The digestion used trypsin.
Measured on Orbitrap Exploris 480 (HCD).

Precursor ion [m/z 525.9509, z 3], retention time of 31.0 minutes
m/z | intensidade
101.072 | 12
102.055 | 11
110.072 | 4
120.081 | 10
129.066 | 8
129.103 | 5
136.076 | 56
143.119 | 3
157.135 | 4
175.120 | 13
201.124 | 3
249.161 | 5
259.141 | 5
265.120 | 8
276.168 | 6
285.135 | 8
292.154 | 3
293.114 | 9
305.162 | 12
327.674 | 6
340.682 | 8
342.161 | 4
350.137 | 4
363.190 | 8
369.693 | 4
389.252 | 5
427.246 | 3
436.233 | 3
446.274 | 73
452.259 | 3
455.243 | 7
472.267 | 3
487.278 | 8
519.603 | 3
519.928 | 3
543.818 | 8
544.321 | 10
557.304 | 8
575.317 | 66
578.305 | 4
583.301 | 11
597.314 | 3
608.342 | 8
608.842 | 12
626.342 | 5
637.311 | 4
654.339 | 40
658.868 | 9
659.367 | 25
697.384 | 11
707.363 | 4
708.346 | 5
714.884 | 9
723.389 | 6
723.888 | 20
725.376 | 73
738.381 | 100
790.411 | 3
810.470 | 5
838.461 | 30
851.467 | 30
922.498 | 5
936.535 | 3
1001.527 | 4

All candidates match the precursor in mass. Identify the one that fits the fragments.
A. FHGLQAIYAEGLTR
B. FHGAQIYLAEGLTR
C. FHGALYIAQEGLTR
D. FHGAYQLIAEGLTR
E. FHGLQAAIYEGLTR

Chosen: E (FHGLQAAIYEGLTR). The counts of b and y ions that match are 15 for A, 12 for B, 9 for C, 9 for D and 21 for E.

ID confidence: 99%
Marked peaks: 175.120: y1, 276.168: y2, 389.252: y3, 446.274: y4, 575.317: y5, 738.381: y6, 369.693: y6^2+, 851.467: y7, 922.498: y8, 714.884: y13^2+, 285.135: b2, 342.161: b3, 455.243: b4, 583.301: b5, 292.154: b5^2+, 654.339: b6, 327.674: b6^2+, 725.376: b7, 363.190: b7^2+, 838.461: b8, 1001.527: b9, 259.141: y2-NH3, 557.304: y5-H2O, 608.842: y11-H2O^2+, 637.311: b6-NH3, 707.363: b7-H2O, 708.346: b7-NH3, 427.246: a4, 626.342: a6, 697.384: a7, 810.470: a8, 265.120: int. YE-CO, 293.114: int. YE, 350.137: int. YEG, 436.233: int. HGLQ, 101.072: immonium Q, 102.055: immonium E, 110.072: immonium H, 120.081: immonium F, 136.076: immonium Y